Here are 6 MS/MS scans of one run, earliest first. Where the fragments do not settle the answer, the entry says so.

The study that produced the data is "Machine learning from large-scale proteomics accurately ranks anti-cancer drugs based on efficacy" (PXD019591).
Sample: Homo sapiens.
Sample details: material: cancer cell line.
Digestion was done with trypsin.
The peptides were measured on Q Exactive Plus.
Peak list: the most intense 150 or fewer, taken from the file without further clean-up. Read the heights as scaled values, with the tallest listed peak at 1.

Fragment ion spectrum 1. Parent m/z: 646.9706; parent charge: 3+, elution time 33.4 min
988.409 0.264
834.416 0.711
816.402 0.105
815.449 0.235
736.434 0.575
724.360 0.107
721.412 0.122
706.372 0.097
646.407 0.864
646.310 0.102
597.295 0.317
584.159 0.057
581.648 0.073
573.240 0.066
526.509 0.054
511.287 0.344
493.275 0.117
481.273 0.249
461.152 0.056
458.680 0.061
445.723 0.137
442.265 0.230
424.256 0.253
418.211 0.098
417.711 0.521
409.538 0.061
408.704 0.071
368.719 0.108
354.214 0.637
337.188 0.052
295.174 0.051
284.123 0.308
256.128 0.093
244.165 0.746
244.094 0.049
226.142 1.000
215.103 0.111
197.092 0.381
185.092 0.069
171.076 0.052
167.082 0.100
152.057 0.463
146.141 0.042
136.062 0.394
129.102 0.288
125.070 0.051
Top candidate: (+42.01)-ATS(+79.97)PQKSPSVPKS(+79.97)PTPK, 40%; else (+42.01)-ATSPQKS(+79.97)PSVPKS(+79.97)PTPK, 40%
Too few site-determining ions to place the modification firmly.
Neutral mass: 1937.890 Da
Identified fragments under the best match: y2+ +PK (244.17) | y4+ +PT (442.27) | y7+ +PKS(+79.97) (834.42) | y7++ (417.71) | b2+ +(+42.01)-AT (215.10) | y1-H2O+ (129.10) | y4-H2O+ (424.26) | y5-H3PO4+ (511.29) | y7-H3PO4+ (736.43) | y7-H2O+ (816.40) | y7-H3PO4++ (368.72) | y7-H2O++ (408.70) | b2-H2O+ (197.09) | b3-H3PO4+ (284.12) | b7-H3PO4+ (724.36) | b9-H2O+ (988.41) | int SP-H2O (167.08) | int SP (185.09) | int PQK (354.21) | y7++ 13C (418.21)

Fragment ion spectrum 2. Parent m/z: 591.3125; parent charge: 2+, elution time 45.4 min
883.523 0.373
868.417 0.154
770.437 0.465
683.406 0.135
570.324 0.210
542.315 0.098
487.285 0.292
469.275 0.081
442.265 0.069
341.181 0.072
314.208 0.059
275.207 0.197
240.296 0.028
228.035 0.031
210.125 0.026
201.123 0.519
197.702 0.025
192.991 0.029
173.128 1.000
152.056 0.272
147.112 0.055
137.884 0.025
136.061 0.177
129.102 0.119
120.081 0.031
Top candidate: SLLSLT(+79.97)PDKK, 98%
Formula: C49H89N12O19P
Precursor mass error: -0.0 ppm
Neutral mass: 1180.610 Da
Identified fragments: y1+ +K (147.11) | y2+ +K (275.21) | y4+ +PD (487.29) | y7+ +SLT(+79.97) (868.42) | b2+ +SL (201.12) | b3+ +L (314.21) | y1-H2O+ (129.10) | y4-H2O+ (469.28) | y5-H3PO4+ (570.32) | y6-H3PO4+ (683.41) | y7-H3PO4+ (770.44) | y8-H3PO4+ (883.52) | y8-H3PO4++ (442.27) | a2+ (173.13) | prec-H3PO4++ (542.32) | int PDK (341.18)

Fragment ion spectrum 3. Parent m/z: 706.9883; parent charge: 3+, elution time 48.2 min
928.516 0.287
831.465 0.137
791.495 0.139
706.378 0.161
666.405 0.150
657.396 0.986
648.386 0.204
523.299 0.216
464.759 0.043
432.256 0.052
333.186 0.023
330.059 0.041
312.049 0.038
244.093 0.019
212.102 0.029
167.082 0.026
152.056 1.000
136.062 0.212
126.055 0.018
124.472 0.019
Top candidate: EMSPS(+79.97)PPAAQDPGGTALVSAR, 35%; else EMS(+79.97)PSPPAAQDPGGTALVSAR, 25%
Too few site-determining ions to place the modification firmly.
Neutral mass: 2117.943 Da
Identified fragments under the best match: y3+ +SAR (333.19) | y4+ +V (432.26) | y9+ (831.47) | y10+ +P (928.52) | y10++ (464.76)

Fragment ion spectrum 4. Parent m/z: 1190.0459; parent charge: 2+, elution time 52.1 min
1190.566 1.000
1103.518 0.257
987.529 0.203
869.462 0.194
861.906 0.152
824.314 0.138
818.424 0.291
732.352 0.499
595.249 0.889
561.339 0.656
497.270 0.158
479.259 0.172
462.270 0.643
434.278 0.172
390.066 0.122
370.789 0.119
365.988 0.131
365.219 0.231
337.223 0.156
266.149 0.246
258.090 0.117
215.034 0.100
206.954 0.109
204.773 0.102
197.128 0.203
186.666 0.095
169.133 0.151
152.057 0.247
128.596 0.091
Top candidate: VPPAPVPC(+57.02)PPPS(+79.97)PGPSAVPSS(+79.97)PK, 65%; else VPPAPVPC(+57.02)PPPS(+79.97)PGPSAVPS(+79.97)SPK, 20%
Too few site-determining ions to place the modification firmly.
Neutral mass: 2378.077 Da
Identified fragments under the best match: y5+ (595.25) | y11+ (1103.52) | b2+ +VP (197.13) | b4+ +PA (365.22) | b5+ +P (462.27) | b6+ +V (561.34) | b8+ +PC(+57.02) (818.42) | y5-H3PO4+ (497.27) | y15-H3PO4++ (732.35) | a2+ (169.13) | a4+ (337.22) | a5+ (434.28) | int PC(+57.02) (258.09) | int PPA (266.15)

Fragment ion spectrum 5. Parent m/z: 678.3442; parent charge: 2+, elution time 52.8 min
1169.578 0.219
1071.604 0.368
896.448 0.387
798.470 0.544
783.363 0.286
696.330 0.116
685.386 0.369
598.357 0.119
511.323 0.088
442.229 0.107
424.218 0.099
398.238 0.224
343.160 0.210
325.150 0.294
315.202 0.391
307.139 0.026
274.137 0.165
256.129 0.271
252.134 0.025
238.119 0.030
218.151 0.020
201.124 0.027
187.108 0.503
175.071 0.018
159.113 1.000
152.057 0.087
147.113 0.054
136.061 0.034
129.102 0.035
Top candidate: SVSSVLSSLT(+79.97)PAK, 98%
Formula: C55H99N14O23P
Precursor mass error: -0.5 ppm
Neutral mass: 1354.674 Da
Identified fragments: y1+ +K (147.11) | y2+ +A (218.15) | y3+ +P (315.20) | y6+ +SLT(+79.97) (696.33) | y7+ +S (783.36) | y8+ +L (896.45) | y11+ +SSV (1169.58) | b2+ +SV (187.11) | b3+ +S (274.14) | y1-H2O+ (129.10) | y2-NH3+ (201.12) | y4-H3PO4+ (398.24) | y5-H3PO4+ (511.32) | y6-H3PO4+ (598.36) | y7-H3PO4+ (685.39) | y8-H3PO4+ (798.47) | y11-H3PO4+ (1071.60) | b3-H2O+ (256.13) | b4-H2O+ (343.16) | b5-H2O+ (442.23) | a2+ (159.11) | int SS (175.07)

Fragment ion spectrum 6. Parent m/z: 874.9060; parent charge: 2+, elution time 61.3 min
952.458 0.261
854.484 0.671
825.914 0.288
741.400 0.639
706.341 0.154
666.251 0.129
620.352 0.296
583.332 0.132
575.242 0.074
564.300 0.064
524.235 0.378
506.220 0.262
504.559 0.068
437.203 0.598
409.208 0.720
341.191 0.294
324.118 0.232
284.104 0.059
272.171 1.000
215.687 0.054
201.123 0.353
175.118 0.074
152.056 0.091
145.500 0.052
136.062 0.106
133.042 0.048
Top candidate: (-17.03)-QPDISC(+57.02)ILGTGGKS(+79.97)PR, 99%
Formula: C70H118N21O27PS
Precursor mass error: +0.6 ppm
Neutral mass: 1747.797 Da
Identified fragments: y1+ +R (175.12) | y2+ +P (272.17) | y9+ (952.46) | b3+ +(-17.03)-QPD (324.12) | b4+ +I (437.20) | b5+ +S (524.24) | y3-H3PO4+ (341.19) | y6-H3PO4+ (583.33) | y8-H3PO4+ (741.40) | y9-H3PO4+ (854.48) | y11-H3PO4++ (564.30) | b5-H2O+ (506.22) | b6-H2O+ (666.25) | a4+ (409.21) | prec-H3PO4++ (825.91) | int IS (201.12) | imm(C(cam)) (133.04)